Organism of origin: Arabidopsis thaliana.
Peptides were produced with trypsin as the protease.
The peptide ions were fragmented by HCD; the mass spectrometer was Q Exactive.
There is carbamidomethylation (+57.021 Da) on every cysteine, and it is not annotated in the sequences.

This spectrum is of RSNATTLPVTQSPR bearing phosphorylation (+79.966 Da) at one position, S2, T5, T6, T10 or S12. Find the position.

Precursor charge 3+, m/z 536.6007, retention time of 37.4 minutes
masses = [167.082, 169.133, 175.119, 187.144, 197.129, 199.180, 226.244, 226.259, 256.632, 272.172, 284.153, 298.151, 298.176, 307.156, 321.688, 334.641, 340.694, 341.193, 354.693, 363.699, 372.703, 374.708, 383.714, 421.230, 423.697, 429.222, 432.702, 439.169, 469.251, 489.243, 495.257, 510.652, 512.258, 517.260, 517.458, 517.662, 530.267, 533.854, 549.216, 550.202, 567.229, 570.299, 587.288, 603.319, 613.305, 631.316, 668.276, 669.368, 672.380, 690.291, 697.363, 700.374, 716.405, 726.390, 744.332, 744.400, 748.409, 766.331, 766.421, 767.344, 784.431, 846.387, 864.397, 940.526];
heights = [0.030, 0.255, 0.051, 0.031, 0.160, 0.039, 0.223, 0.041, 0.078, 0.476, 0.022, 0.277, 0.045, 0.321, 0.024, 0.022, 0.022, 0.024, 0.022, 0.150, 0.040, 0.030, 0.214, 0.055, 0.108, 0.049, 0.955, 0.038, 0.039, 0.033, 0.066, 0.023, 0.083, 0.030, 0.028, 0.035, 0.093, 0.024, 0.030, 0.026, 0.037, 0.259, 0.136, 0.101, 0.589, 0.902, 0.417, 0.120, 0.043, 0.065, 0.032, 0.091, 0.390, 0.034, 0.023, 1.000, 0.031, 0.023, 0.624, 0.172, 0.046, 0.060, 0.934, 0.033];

The peptide is RSNATTLPVTQS[Phospho]PR, with the modification on S12. Judged by y3 at 439.169 and y4 at 567.229, the fit is to S12 and not to T10. A modification at S12 accounts for y7²⁺ at 432.702, b7 at 744.400 and y7 at 864.397, whereas one at T6 does not. Compatible with y7²⁺ at 432.702, b7 at 744.400 and y7 at 864.397: S12. Not compatible: T5.

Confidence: near certain, 99%
Peak annotations:
internal PV-CO: 169.133
y1: 175.119
internal PV: 197.129
b5-H2O²⁺: 256.632
y2: 272.172
internal PVT: 298.176
b6-H2O²⁺: 307.156
y5²⁺: 334.641
y3-H3PO4: 341.193
b7-H2O²⁺: 363.699
b7²⁺: 372.703
y7-H3PO4²⁺: 383.714
b8²⁺: 421.230
y7-H2O²⁺: 423.697
b4: 429.222
y7²⁺: 432.702
y3: 439.169
y4-H3PO4: 469.251
y8²⁺: 489.243
b5-H2O: 512.258
b5: 530.267
y4-H2O: 549.216
y4-NH3: 550.202
y4: 567.229
y5-H3PO4: 570.299
a6: 603.319
b6-H2O: 613.305
b6: 631.316
y5: 668.276
y6-H3PO4: 669.368
a7: 716.405
b7-H2O: 726.390
b7: 744.400
y7-H3PO4: 766.421
y6: 767.344
y7-H2O: 846.387
y7: 864.397
b9: 940.526